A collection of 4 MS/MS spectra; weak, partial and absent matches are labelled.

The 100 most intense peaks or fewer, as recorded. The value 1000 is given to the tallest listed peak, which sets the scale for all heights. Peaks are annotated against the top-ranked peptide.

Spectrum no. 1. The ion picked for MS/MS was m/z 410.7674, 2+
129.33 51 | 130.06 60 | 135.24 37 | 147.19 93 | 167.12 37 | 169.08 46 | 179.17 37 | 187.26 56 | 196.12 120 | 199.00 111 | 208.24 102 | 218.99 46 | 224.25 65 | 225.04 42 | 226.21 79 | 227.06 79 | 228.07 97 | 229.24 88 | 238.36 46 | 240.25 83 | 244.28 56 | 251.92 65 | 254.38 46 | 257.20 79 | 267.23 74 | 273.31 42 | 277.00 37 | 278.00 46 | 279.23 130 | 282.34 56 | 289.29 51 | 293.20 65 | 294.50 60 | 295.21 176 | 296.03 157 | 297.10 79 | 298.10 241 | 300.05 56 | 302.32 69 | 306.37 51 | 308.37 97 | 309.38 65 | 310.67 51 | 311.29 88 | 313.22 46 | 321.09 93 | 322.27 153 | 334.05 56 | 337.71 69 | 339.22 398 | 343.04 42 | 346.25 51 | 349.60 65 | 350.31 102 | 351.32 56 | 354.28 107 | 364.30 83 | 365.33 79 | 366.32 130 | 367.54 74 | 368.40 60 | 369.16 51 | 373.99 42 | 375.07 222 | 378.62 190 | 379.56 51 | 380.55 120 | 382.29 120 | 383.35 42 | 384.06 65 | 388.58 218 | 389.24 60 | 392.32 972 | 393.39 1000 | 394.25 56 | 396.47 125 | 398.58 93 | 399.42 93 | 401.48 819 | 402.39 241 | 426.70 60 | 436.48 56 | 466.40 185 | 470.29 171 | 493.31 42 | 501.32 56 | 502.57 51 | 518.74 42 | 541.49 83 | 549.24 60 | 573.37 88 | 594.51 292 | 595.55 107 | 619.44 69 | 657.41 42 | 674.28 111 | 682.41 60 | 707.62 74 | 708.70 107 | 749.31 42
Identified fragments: none made
Candidates, best first: not identified
Precursor neutral mass: 819.520 Da

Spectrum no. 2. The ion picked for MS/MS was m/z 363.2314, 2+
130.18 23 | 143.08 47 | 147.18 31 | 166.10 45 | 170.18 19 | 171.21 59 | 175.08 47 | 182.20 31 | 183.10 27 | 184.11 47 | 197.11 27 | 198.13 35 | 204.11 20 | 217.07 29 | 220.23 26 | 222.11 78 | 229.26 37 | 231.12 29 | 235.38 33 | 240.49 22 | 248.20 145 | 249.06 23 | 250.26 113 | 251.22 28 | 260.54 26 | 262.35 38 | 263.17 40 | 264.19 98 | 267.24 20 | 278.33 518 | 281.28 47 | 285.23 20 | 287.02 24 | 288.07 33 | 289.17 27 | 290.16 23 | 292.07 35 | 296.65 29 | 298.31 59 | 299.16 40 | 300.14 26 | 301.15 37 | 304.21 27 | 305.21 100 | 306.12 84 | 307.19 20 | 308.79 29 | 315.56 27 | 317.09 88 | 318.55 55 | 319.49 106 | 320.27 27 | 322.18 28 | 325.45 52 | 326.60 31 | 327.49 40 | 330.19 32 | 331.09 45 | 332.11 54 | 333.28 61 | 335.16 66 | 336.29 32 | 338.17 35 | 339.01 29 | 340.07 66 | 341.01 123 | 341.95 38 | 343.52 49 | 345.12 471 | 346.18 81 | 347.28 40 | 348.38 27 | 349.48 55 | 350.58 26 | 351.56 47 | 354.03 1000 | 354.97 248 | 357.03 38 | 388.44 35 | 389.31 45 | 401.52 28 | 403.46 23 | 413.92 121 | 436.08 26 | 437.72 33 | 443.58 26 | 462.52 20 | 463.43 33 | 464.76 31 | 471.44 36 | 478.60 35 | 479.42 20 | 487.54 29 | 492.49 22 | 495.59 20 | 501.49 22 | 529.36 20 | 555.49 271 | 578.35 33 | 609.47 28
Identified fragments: 147.18 y1 | 171.21 b2 | 248.20 y2 | 250.26 b3-H2O | 278.33 y5²⁺ | 345.12 y3 | 354.03 precursor-H2O²⁺ | 555.49 y5
Candidates, best first: {"GLPLPTK": "80%", "other": "20%"}
Precursor neutral mass: 724.448 Da

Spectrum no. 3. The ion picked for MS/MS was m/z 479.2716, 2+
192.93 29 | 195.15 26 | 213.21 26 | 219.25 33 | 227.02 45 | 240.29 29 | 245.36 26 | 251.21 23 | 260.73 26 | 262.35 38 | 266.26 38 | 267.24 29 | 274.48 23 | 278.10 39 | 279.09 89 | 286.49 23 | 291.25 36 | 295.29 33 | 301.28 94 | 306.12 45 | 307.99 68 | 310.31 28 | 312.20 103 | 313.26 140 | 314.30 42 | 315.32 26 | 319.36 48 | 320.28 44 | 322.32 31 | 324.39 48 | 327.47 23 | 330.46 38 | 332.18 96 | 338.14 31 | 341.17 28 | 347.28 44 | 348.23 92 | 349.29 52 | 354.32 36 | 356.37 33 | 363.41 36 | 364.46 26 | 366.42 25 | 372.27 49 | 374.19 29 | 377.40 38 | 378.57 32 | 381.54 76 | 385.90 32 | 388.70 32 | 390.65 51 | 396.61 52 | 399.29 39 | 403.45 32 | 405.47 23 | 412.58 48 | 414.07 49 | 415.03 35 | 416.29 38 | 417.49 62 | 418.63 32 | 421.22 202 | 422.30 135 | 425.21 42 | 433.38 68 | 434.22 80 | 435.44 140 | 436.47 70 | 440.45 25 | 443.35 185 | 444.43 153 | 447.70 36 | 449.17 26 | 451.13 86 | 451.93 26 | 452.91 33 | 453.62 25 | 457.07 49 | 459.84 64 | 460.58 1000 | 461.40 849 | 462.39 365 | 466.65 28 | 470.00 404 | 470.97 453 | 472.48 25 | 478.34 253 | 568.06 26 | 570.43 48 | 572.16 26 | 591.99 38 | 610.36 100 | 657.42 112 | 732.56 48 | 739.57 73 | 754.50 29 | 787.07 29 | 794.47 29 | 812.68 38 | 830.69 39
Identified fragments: none made
Candidates, best first: no confident match
Precursor neutral mass: 956.529 Da

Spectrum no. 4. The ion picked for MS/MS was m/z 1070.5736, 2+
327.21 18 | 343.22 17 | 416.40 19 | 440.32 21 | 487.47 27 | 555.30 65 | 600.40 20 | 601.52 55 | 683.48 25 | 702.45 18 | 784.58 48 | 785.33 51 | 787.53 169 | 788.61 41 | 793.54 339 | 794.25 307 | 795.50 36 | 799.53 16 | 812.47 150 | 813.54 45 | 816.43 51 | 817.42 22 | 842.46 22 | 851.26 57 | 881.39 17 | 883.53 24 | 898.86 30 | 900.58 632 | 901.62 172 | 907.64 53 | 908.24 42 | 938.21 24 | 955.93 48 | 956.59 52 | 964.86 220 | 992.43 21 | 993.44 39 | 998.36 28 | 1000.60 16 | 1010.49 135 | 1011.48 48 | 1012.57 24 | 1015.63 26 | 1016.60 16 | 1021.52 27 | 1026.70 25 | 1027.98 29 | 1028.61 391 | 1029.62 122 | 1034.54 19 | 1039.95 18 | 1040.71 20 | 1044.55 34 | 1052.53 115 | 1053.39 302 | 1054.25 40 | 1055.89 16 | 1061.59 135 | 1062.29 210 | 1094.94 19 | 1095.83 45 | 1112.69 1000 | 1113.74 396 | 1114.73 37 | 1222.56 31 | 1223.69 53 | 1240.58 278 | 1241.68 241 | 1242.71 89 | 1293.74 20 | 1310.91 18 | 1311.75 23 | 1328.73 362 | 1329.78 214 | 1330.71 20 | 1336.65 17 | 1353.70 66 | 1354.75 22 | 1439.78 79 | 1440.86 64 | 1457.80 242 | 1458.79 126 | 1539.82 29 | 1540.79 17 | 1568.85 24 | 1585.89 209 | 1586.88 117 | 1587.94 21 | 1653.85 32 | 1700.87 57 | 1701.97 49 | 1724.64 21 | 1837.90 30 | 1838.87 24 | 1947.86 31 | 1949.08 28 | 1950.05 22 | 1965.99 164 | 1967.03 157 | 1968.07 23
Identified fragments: 327.21 b3 | 416.40 y3 | 440.32 b4 | 487.47 y4 | 555.30 b5 | 601.52 y5 | 683.48 b6 | 787.53 y6 | 788.61 y6 iso1 | 793.54 y13²⁺ | 812.47 b7 | 813.54 b7 iso1 | 883.53 y7-NH3 | 900.58 y7 | 901.62 y7 iso1 | 907.64 y15²⁺ | 964.86 y16²⁺ | 1010.49 b9-H2O | 1015.63 y8 | 1016.60 y8 iso1 | 1028.61 b9 | 1029.62 b9 iso1 | 1061.59 precursor-H2O²⁺ | 1112.69 y9 | 1113.74 y9 iso1 | 1222.56 b11-H2O | 1240.58 b11 | 1241.68 y10 | 1242.71 y10 iso1 | 1311.75 y11-NH3 | 1328.73 y11 | 1329.78 y11 iso1 | 1336.65 b12-NH3 | 1353.70 b12 | 1354.75 b12 iso1 | 1439.78 y12-H2O | 1440.86 y12-H2O iso1 | 1457.80 y12 | 1458.79 y12 iso1 | 1539.82 b13 | 1540.79 b13 iso1 | 1568.85 y13-NH3 | 1585.89 y13 | 1586.88 y13 iso1 | 1653.85 b14 | 1700.87 y14 | 1701.97 y14 iso1 | 1837.90 b16 | 1838.87 b16 iso1 | 1965.99 b17 | 1967.03 b17 iso1
Candidates, best first: {"VINLDKESEPDIWNAIKR": "99%"}
Bond coverage: 16 of 17
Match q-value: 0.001
Protein match: Phosphoenolpyruvate carboxykinase (ATP) (pckA, Q8A414)
Precursor neutral mass: 2139.133 Da

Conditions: Material from Bacteroides thetaiotaomicron was analysed. Bacteroides thetaiotaomicron strain 3731 was grown on seaweed-derived carrageenan or galactose as the sole carbon source, in triplicate. Soluble, secreted and membrane proteomes were enriched and analysed by LC-MS/MS to find proteins used in seaweed polysaccharide degradation. Cells harvested in mid-exponential phase; soluble proteome by sonication, then SDS-PAGE with 10 gel slices and trypsin digestion; nano-UPLC C18 reversed-phase on LTQ-Orbitrap. The peptides come from proteins digested with trypsin. The measurements were made on LTQ Orbitrap Classic. Fragment m/z values are accurate only to about 0.5.